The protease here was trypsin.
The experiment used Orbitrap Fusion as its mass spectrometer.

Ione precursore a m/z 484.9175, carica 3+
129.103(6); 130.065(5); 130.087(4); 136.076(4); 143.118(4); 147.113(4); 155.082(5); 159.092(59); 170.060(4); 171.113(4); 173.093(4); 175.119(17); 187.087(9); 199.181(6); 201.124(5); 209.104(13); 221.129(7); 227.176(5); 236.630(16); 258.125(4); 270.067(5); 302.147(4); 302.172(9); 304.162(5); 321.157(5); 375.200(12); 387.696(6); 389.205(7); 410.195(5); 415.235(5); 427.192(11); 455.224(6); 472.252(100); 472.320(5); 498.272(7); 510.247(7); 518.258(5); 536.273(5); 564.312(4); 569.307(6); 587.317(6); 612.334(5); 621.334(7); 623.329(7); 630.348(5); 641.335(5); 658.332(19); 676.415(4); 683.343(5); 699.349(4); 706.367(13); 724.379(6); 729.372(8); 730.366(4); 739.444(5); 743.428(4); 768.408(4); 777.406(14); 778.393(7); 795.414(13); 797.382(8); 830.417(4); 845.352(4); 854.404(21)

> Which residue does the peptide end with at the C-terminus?
R (arginine).

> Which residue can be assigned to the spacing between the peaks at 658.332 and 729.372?
The gap amounts to 71.040; the matching residue is alanine (A) at residue mass 71.037.

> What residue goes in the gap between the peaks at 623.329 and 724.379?
Gap: 101.050 | Match: threonine (T) | Residue mass: 101.048

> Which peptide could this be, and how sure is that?
AHPGFLTAWPAER
Conf.: 99%
Other contenders: -

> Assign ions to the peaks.
155.082 (internal PG) | 159.092 (immonium W) | 173.093 (internal TA) | 175.119 (y1) | 209.104 (b2) | 236.630 (y4^2) | 258.125 (internal AW) | 302.147 (internal PGF) | 304.162 (y2) | 321.157 (y5-17^2) | 375.200 (y3) | 389.205 (b8-18^2) | 415.235 (internal PGFL) | 455.224 (y4-17) | 472.252 (y4) | 510.247 (b5) | 587.317 (internal PGFLTA) | 623.329 (b6) | 658.332 (y5) | 706.367 (b7-18) | 724.379 (b7) | 729.372 (y6) | 730.366 (y6+i) | 777.406 (b8-18) | 795.414 (b8) | 830.417 (y7)

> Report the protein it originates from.
UDP-GlcNAc:betaGal beta-1,3-N-acetylglucosaminyltransferase 8 (B3gnt8, Q8R3I9), residues 342 to 354.

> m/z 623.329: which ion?
The identity of the m/z 623.329 peak is b6: the first 6 residues (AHPGFL), charge 1+.